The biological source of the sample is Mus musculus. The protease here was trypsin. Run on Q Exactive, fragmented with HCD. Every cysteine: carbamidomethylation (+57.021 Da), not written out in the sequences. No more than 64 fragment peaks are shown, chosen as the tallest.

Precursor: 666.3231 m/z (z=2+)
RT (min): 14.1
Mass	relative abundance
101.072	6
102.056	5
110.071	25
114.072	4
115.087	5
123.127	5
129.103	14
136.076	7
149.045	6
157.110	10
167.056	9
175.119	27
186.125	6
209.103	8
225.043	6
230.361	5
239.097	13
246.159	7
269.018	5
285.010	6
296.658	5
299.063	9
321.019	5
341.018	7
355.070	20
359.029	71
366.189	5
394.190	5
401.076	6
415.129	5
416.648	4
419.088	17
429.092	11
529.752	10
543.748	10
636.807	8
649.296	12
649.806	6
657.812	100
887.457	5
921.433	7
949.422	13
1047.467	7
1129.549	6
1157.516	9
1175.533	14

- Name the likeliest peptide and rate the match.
  RQCQVNYHAR [firm]

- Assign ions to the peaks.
  657.812 = p-NH3++, 175.119 = y1, 110.071 = immonium H, 1175.533 = y9, 949.422 = b7, 157.110 = y1-H2O, 543.748 = b8++, 1157.516 = b9, 209.103 = internal-HA, 921.433 = a7, 1047.467 = y8, 246.159 = y2, 136.076 = immonium Y, 101.072 = immonium Q, 887.457 = y7, 366.189 = y3-NH3

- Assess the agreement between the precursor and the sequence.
  The m/z should be 666.3229 in theory, so the error is +0.3 ppm.